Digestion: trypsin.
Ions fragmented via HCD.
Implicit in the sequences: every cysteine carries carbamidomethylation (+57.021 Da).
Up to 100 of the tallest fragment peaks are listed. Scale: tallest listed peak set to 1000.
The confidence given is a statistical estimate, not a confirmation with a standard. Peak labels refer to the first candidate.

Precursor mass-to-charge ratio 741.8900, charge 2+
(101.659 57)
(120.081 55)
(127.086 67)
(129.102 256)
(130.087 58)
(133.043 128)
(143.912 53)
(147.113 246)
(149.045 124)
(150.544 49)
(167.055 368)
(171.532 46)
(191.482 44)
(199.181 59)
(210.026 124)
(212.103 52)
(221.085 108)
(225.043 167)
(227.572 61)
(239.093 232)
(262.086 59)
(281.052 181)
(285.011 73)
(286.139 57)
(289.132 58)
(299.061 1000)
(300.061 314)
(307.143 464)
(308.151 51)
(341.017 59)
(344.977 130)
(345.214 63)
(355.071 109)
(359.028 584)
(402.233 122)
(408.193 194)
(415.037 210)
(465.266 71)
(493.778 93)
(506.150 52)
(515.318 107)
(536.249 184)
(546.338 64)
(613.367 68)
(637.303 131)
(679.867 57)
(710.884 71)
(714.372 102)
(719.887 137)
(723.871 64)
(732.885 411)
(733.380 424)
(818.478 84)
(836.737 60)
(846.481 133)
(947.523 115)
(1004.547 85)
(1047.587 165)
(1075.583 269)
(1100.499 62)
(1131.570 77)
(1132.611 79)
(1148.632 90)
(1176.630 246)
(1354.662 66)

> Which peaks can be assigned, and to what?
| m/z | ion |
|---|---|
| 147.113 | y1 +K |
| 307.143 | y2 +C |
| 408.193 | y3 +T |
| 536.249 | y5 +GA |
| 637.303 | y6 +T |
| 1100.499 | y11 |
| 546.338 | b4 |
| 846.481 | b8 |
| 947.523 | b9 +T |
| 1004.547 | b10 +G |
| 1075.583 | b11 +A |
| 1176.630 | b12 +T |
| 129.102 | y1-H2O |
| 130.087 | y1-NH3 |
| 289.132 | y2-H2O |
| 465.266 | b9-H2O^2+ |
| 493.778 | b10-H2O^2+ |
| 1047.587 | a11 |
| 1148.632 | a12 |
| 732.885 | parent-H2O^2+ |
| 733.380 | parent-NH3^2+ |
| 133.043 | imm C(cam) |

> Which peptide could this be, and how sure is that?
  RIIYGGSVTGATCK | 0.99

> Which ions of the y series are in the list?
y1, y2, y3, y5, y6 and y11.

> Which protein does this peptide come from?
Triosephosphate isomerase (TPI1, P60174), residues 206 to 219.

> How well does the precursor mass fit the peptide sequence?
Calculated m/z 741.8903 implies an error of -0.4 ppm.

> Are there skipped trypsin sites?
Missed sites: 1, after R1.